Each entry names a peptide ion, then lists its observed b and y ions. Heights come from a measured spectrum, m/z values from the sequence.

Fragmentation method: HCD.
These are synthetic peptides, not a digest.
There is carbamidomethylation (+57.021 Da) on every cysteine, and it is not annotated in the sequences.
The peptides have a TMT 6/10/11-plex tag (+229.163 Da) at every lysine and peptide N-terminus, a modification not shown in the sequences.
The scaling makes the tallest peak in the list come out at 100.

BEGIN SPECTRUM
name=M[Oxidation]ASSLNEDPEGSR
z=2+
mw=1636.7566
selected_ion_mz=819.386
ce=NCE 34
mz,Rel. Int.,annotation
545.268,100,y5
319.172,12,y3
1093.503,12,b8
175.119,4,y1
377.206,3,b1
660.295,3,y6
1261.566,3,y12
1103.496,2,y10
1190.528,2,y11
448.243,1,b2
535.275,1,b3
735.391,1,b5
903.380,1,y8
978.476,1,b7
1016.464,1,y9
1319.599,1,b10
END SPECTRUM

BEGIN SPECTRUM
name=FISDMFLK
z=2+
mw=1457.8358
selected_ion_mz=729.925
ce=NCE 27
mz,Rel. Int.,annotation
692.382,100,b4
767.469,97,y4
376.276,51,y1
377.239,46,b1
490.323,46,b2
969.528,39,y6
489.360,28,y2
970.491,26,b6
1082.612,26,y7
823.422,20,b5
636.428,18,y3
882.496,15,y5
577.355,10,b3
END SPECTRUM

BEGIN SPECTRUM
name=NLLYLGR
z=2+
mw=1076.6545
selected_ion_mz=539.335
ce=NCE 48
mz,Rel. Int.,annotation
457.297,100,b2
344.213,85,b1
570.381,59,b3
175.119,58,y1
345.224,23,y3
232.140,15,y2
734.456,11,y6
508.288,10,y4
733.445,10,b4
621.372,5,y5
END SPECTRUM

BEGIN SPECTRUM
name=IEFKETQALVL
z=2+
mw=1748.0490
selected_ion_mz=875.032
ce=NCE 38
mz,Rel. Int.,annotation
703.408,100,b8++
667.890,70,b7++
759.950,61,b9++
703.908,50,y10++
809.484,17,b10++
343.254,13,b1
603.860,12,b6++
553.337,10,b5++
472.297,8,b2
231.170,5,y2
619.365,3,b3
1105.666,2,b5
1334.772,2,b7
1405.809,2,b8
1406.809,2,y10
344.254,1,y3
976.623,1,b4
1206.714,1,b6
END SPECTRUM

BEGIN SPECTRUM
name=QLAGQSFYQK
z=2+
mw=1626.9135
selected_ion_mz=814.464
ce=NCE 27
mz,Rel. Int.,annotation
814.462,100,b6
358.229,3,b1
1157.615,2,y8
1086.578,2,y7
471.313,2,b2
1270.699,2,y9
542.350,2,b3
376.276,2,y1
901.498,1,y5
667.398,1,y3
727.430,1,b5
504.334,1,y2
1252.652,1,b9
599.371,1,b4
961.530,1,b7
1124.594,1,b8
1029.557,1,y6
END SPECTRUM

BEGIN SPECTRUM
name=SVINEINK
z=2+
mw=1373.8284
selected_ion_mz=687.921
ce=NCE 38
mz,Rel. Int.,annotation
416.271,100,b2
317.202,75,b1
772.440,68,b5
846.488,65,y5
529.355,62,b3
490.319,61,y2
603.403,49,y3
376.276,44,y1
959.572,42,y6
643.398,40,b4
885.524,32,b6
732.445,27,y4
1058.641,21,y7
999.567,14,b7
END SPECTRUM

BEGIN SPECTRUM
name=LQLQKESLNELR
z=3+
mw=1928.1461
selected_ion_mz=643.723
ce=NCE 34
mz,Rel. Int.,annotation
643.398,100,b7++
288.203,69,y2
821.482,51,b10++
175.119,31,y1
756.961,17,b9++
599.882,16,b6++
343.254,15,b1
793.957,14,y11++
471.313,11,b2
878.024,11,b11++
535.360,10,b5++
699.940,10,b8++
729.927,8,y10++
731.405,7,y6
673.385,6,y9++
584.397,5,b3
609.356,5,y8++
712.456,4,b4
417.246,2,y3
531.289,2,y4
860.447,2,y7
END SPECTRUM

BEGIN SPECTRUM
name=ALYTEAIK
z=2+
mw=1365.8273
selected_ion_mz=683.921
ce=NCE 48
mz,Rel. Int.,annotation
301.207,100,b1
414.291,59,b2
376.276,33,y1
577.355,28,b3
807.445,28,b5
678.402,25,b4
560.397,13,y3
489.360,12,y2
878.482,11,b6
689.440,7,y4
END SPECTRUM

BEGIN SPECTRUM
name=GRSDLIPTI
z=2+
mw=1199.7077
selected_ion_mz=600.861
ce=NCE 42
mz,Rel. Int.,annotation
323.180,100,b4++
645.352,24,b4
379.722,20,b5++
758.436,14,b5
233.150,12,y2
330.202,11,y3
436.264,9,b6++
287.192,8,b1
871.520,6,b6
484.790,4,b7++
443.293,2,b2
132.102,1,y1
535.314,1,b8++
END SPECTRUM